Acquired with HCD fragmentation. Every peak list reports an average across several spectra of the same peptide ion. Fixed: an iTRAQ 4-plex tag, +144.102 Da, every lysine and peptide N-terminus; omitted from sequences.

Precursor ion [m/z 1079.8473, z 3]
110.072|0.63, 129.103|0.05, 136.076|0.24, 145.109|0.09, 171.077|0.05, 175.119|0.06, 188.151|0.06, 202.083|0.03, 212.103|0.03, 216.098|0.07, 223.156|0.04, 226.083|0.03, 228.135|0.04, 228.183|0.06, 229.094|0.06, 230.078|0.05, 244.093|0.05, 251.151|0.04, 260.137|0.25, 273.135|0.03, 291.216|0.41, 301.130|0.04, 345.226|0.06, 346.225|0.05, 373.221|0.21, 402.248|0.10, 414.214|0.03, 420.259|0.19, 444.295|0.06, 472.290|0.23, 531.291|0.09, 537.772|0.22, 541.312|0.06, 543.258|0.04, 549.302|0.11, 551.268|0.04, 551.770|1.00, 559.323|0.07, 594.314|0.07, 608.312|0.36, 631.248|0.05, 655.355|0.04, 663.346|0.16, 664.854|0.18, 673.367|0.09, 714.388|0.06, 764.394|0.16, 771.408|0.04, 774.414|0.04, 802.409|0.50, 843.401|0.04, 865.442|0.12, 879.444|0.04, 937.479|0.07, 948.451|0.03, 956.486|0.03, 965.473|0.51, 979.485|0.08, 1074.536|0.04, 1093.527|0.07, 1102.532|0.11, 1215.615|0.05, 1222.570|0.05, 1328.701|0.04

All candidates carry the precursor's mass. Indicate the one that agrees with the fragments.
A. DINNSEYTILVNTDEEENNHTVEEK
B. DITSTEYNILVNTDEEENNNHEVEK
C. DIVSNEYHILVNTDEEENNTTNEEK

DIVSNEYHILVNTDEEENNTTNEEK, listed as C. Compare the matched b and y ions: 5 for A, 4 for B and 25 for C.

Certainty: 99%
Fragment annotation:
110.072: imm H
136.076: imm Y
145.109: whole tag
202.083: SN internal
216.098: NT internal
223.156: HI-CO internal
226.083: NE-H2O internal
229.094: NN internal
244.093: NE internal
251.151: HI internal
260.137: b1
273.135: YH-CO internal
291.216: y1
301.130: YH internal
345.226: a2
373.221: b2
402.248: y2-H2O
414.214: YHI internal
420.259: y2
444.295: a3
472.290: b3
531.291: y3-H2O
541.312: b4-H2O
543.258: b8-NH3++
549.302: y3
551.770: b8++
559.323: b4
608.312: b9++
655.355: b5-H2O
663.346: y4
664.854: b10++
673.367: b5
714.388: b11++
764.394: y5
771.408: b12++
774.414: a6
802.409: b6
865.442: y6
879.444: b14++
937.479: a7
948.451: b7-NH3
965.473: b7
979.485: y7
1074.536: a8
1093.527: y8
1102.532: b8
1215.615: b9
1222.570: y9
1328.701: b10